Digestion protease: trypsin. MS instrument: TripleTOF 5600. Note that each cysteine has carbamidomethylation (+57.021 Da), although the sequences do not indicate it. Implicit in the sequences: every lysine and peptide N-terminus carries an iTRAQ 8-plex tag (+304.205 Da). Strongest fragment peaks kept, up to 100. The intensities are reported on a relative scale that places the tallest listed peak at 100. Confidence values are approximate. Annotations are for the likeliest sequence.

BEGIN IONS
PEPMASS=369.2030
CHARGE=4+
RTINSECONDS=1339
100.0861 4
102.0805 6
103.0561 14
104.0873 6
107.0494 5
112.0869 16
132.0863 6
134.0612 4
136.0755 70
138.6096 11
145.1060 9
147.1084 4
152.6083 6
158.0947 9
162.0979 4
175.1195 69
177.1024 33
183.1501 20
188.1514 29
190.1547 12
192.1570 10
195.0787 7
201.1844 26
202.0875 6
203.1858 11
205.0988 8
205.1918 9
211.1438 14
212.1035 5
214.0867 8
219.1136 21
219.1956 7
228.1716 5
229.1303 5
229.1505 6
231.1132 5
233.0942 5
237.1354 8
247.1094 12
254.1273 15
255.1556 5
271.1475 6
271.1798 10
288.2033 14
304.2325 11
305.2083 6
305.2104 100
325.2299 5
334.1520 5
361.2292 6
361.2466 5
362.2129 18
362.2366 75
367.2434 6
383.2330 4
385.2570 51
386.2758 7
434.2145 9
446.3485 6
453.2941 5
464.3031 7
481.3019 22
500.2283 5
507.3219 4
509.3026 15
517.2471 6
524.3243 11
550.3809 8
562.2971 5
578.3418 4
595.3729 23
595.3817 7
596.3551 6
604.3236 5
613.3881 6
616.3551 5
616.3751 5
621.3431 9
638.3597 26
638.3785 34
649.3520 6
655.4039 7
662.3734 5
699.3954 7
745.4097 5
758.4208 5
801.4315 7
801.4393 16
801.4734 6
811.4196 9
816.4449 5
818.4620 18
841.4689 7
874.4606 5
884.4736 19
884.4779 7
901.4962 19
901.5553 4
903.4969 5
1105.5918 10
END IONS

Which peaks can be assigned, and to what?
175.1195 is y1, 288.2033 is y2, 385.2570 is y3, 271.1798 is y4²⁺, 655.4039 is y5, 818.4620 is y6, 362.2366 is b1, 509.3026 is b2, 158.0947 is y1-NH3, 367.2434 is y3-H2O, 524.3243 is y4-NH3, 638.3785 is y5-NH3, 801.4393 is y6-NH3, 901.4962 is y7-CH4SO, 481.3019 is a2, 434.2145 is YNR internal, 112.0869 is imm. R-NH3, 136.0755 is imm. Y

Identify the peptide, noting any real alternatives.
- GFM[+15.9949]YNRPLR [99%]

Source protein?
Collagen type VI alpha 3 chain (COL6A3, A0ABI7X184), residues 1793 to 1801.

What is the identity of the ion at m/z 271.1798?
m/z 271.1798 is due to y4²⁺, that is, the last 4 residues (RPLR), charge 2+.

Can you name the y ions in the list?
y1, y2, y3, y4, y5 and y6.